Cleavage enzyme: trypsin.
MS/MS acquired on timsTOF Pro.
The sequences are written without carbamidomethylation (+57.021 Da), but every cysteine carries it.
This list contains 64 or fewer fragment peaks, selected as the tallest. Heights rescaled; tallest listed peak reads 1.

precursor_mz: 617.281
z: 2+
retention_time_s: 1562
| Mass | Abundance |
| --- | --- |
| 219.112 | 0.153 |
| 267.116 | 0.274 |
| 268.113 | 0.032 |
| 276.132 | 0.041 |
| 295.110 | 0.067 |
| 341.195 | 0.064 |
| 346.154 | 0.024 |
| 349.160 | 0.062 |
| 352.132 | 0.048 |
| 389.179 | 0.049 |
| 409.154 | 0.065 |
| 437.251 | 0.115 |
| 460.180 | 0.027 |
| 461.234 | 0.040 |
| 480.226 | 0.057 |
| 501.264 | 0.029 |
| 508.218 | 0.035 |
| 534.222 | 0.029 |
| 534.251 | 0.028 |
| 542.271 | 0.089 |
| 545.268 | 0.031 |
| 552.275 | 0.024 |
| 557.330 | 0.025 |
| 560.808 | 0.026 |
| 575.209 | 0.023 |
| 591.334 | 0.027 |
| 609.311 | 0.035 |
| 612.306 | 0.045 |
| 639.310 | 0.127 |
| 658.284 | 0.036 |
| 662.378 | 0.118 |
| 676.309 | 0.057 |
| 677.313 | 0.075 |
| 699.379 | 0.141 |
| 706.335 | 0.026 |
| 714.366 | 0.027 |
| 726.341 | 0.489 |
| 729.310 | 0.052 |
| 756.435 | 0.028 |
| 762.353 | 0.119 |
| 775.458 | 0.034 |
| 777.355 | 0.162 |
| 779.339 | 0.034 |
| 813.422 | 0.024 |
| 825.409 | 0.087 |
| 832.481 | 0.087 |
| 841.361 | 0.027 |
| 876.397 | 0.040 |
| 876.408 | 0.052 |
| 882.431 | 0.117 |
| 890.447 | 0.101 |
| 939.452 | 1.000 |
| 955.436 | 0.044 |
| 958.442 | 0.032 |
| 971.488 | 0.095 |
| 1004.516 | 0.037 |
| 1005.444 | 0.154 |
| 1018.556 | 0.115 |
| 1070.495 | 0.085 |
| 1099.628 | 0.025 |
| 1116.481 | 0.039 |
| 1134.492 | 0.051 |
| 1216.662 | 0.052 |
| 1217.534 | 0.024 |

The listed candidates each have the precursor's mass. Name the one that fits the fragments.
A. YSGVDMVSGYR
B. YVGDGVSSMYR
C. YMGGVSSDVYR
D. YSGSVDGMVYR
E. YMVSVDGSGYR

C

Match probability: 99%
Annotated peaks: 939.452 y9, 726.341 y6, 267.116 a2, 639.310 y5, 882.431 y8, 437.251 y3, 825.409 y7, 1070.495 y10, 295.110 b2, 409.154 b4, 480.226 a5, 352.132 b3, 508.218 b5, 552.275 y4